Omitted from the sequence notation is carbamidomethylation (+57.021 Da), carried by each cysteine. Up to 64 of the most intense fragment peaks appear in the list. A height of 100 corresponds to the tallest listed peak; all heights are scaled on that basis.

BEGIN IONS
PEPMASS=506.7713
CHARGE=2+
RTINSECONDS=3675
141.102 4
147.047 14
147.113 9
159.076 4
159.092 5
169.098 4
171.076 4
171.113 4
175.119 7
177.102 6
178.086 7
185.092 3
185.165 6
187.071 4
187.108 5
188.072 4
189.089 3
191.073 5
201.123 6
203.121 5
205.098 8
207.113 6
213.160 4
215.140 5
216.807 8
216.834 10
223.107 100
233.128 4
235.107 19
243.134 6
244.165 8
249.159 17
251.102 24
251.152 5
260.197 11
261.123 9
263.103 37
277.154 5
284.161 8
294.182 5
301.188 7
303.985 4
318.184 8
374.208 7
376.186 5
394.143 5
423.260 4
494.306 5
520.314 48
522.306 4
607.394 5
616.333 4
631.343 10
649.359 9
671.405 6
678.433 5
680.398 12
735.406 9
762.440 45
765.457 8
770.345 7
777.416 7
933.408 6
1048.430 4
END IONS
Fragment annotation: y1 = 147.113; y2 = 260.197; y3 = 423.260; y4 = 520.314; y5 = 649.359; y6 = 762.440; b2 = 251.102; y5-H2O = 631.343; a2 = 223.107; internal LE-CO = 215.140; internal PY-CO = 233.128; internal LE = 243.134; internal YL-CO = 249.159; internal PY = 261.123; internal YL = 277.154; internal PYL = 374.208
Plausible peptides:
  SYLEPYLK (99%)
Mods: none
Chemical formula: C49H73N9O14
Error: +0.3 ppm
Explained intensity: 49%
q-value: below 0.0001
From protein: Cytochrome b-c1 complex subunit 7 (UQCRB, P00129)
Location: 89-96
Taxon: Bos taurus
Probably mixed in: VDYPRNESGEISAIIHPK, charge 4, m/z 507.02; its peaks: y2 = 244.165; y4 = 494.306; y5 = 607.394; y6 = 678.433; y7 = 765.457

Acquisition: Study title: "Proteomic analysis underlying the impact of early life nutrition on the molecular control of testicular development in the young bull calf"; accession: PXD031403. The sample under study is from Bos taurus. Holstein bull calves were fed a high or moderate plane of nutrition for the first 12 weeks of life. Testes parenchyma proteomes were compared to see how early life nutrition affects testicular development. Sample conditions: material: testes parenchyma. Digestion was done with trypsin. The measurements used Q Exactive as the mass spectrometer and HCD for fragmentation.